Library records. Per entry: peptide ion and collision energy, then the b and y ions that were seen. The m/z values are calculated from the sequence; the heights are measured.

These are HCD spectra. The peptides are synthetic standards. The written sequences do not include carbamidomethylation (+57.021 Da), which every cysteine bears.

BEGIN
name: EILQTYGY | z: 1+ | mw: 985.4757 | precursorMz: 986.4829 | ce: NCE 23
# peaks
239.103 -> I=5 "y2"
243.134 -> I=18 "b2"
356.218 -> I=18 "b3"
402.166 -> I=10 "y3"
484.277 -> I=60 "b4"
503.214 -> I=33 "y4"
585.324 -> I=100 "b5"
631.272 -> I=62 "y5"
744.356 -> I=48 "y6"
748.388 -> I=85 "b6"
805.409 -> I=41 "b7"
END

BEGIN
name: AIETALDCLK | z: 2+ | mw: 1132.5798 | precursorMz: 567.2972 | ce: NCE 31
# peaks
147.113 -> I=4 "y1"
185.128 -> I=54 "b2"
260.197 -> I=4 "y2"
314.171 -> I=6 "b3"
324.673 -> I=2 "y5++"
360.191 -> I=1 "y6++"
415.219 -> I=4 "b4"
420.228 -> I=23 "y3"
486.256 -> I=1 "b5"
535.254 -> I=43 "y4"
648.339 -> I=41 "y5"
719.376 -> I=41 "y6"
820.423 -> I=69 "y7"
949.466 -> I=100 "y8"
END

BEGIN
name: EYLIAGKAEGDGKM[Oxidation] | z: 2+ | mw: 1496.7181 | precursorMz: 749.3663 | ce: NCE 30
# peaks
166.053 -> I=21 "y1"
293.113 -> I=100 "b2"
294.148 -> I=6 "y2"
351.170 -> I=23 "y3"
406.197 -> I=89 "b3"
454.711 -> I=4 "y9++"
466.197 -> I=3 "y4"
490.229 -> I=13 "y10++"
519.281 -> I=12 "b4"
523.218 -> I=17 "y5"
546.771 -> I=21 "y11++"
590.318 -> I=9 "b5"
603.313 -> I=32 "y12++"
652.261 -> I=10 "y6"
666.843 -> I=3 "b13++"
684.845 -> I=9 "y13++"
723.298 -> I=23 "y7"
846.472 -> I=5 "b8"
851.393 -> I=9 "y8"
908.414 -> I=47 "y9"
975.515 -> I=7 "b9"
979.451 -> I=74 "y10"
1092.535 -> I=36 "y11"
1147.563 -> I=11 "b11"
1205.620 -> I=11 "y12"
1332.679 -> I=5 "b13"
END

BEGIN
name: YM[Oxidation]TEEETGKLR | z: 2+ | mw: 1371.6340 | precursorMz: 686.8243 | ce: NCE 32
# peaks
175.119 -> I=27 "y1"
288.203 -> I=11 "y2"
311.106 -> I=28 "b2"
412.154 -> I=8 "b3"
473.319 -> I=15 "y4"
481.251 -> I=4 "y8++"
531.775 -> I=10 "y9++"
574.367 -> I=26 "y5"
605.293 -> I=19 "y10++"
703.410 -> I=22 "y6"
832.452 -> I=31 "y7"
961.495 -> I=30 "y8"
1062.543 -> I=100 "y9"
END

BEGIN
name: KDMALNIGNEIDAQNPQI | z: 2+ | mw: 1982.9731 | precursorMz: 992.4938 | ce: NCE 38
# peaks
132.102 -> I=1 "y1"
244.129 -> I=18 "b2"
260.160 -> I=20 "y2"
357.213 -> I=100 "y3"
375.170 -> I=6 "b3"
446.207 -> I=11 "b4"
471.256 -> I=7 "y4"
543.766 -> I=2 "b10++"
559.291 -> I=21 "b5"
673.334 -> I=12 "b6"
786.418 -> I=14 "b7"
843.439 -> I=4 "b8"
957.482 -> I=4 "b9"
1086.525 -> I=7 "b10"
1199.609 -> I=2 "b11"
1314.636 -> I=2 "b12"
END

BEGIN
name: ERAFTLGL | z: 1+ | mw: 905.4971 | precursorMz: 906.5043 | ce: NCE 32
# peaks
286.151 -> I=40 "b2"
302.207 -> I=9 "y3"
357.188 -> I=17 "b3"
403.255 -> I=8 "y4"
504.257 -> I=11 "b4"
605.304 -> I=10 "b5"
718.388 -> I=15 "b6"
775.410 -> I=45 "b7"
777.462 -> I=100 "y7"
END

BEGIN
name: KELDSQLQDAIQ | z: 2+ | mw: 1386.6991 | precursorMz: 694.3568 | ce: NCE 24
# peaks
147.076 -> I=100 "y1"
260.160 -> I=32 "y2"
331.198 -> I=3 "y3"
371.229 -> I=4 "b3"
407.719 -> I=1 "b7++"
446.225 -> I=5 "y4"
471.748 -> I=3 "b8++"
486.256 -> I=6 "b4"
529.262 -> I=24 "b9++"
564.780 -> I=44 "b10++"
573.288 -> I=3 "b5"
574.283 -> I=7 "y5"
621.322 -> I=9 "b11++"
687.367 -> I=4 "y6"
701.346 -> I=8 "b6"
814.430 -> I=12 "b7"
815.426 -> I=3 "y7"
902.458 -> I=1 "y8"
942.489 -> I=11 "b8"
1057.516 -> I=7 "b9"
1128.553 -> I=43 "b10"
1241.637 -> I=55 "b11"
END

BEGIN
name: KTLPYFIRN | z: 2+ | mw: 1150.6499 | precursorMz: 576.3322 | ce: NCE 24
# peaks
133.061 -> I=7 "y1"
230.150 -> I=15 "b2"
289.162 -> I=4 "y2"
343.234 -> I=34 "b3"
402.246 -> I=2 "y3"
405.219 -> I=16 "y6++"
461.761 -> I=23 "y7++"
510.305 -> I=15 "b8++"
512.285 -> I=1 "y8++"
549.314 -> I=4 "y4"
603.350 -> I=2 "b5"
712.378 -> I=5 "y5"
750.419 -> I=2 "b6"
809.430 -> I=100 "y6"
863.503 -> I=1 "b7"
922.515 -> I=34 "y7"
1023.562 -> I=36 "y8"
END